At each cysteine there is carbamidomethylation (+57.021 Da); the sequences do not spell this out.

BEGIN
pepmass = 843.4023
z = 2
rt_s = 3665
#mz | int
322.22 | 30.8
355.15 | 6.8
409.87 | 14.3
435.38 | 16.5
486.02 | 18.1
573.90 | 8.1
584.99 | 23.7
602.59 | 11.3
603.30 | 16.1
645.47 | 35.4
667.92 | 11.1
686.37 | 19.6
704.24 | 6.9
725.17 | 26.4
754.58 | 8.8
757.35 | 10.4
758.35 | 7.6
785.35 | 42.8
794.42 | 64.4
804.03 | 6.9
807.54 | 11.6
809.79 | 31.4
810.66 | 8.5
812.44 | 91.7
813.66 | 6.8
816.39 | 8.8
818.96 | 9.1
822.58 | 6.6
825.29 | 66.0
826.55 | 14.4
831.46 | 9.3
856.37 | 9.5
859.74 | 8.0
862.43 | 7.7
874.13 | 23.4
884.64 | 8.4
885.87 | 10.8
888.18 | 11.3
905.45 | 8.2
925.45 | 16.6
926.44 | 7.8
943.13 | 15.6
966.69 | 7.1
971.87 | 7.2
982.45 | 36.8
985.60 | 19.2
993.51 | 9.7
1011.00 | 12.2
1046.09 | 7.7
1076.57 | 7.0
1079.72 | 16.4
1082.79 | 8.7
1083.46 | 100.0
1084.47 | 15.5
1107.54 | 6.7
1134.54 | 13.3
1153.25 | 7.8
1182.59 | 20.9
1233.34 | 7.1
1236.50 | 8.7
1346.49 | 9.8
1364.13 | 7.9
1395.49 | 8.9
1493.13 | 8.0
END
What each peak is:
322.22,y2+
435.38,y3+
645.47,y5+
812.44,y6+
925.45,y7+
982.45,y8+
1083.46,y9+
1182.59,y10+
603.30,b5+
704.24,b6+
884.64,y8-H3PO4+
985.60,y9-H3PO4+
355.15,b3-H2O+
486.02,b4-H2O+
686.37,b6-H2O+
856.37,b8-H2O+
1233.34,b11-H2O+
1346.49,b12-H2O+
794.42,p-H3PO4++
926.44,y7+ isotope
1084.47,y9+ isotope
Candidate: EQDMVTGLS[Phospho]PLLFR, probability 0.99
PTMs: phosphorylation on S9; Chemical formula: C71H117N18O25PS; Theoretical neutral mass: 1684.7896 Da; Mass error: +0.3 ppm; Matched intensity: 50%; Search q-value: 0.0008; From protein: non-specific serine/threonine protein kinase (Mast2, B1AST7); Protein positions: 59-72; Protein's organism: Mus musculus; Neutral mass: 1684.790 Da; Order not fixed by the main ion series: E1-M4, P10-L11, F13-R14

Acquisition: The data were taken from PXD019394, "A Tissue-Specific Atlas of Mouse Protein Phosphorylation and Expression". Organism: Mus musculus. Experimental condition: run type: fraction series; material: testis; extract: phosphopeptides, SCX-IMAC enrichment; fraction: 4. Digested with trypsin. Setup: LTQ Orbitrap, CID. Expect fragment mass errors of up to 0.5 m/z.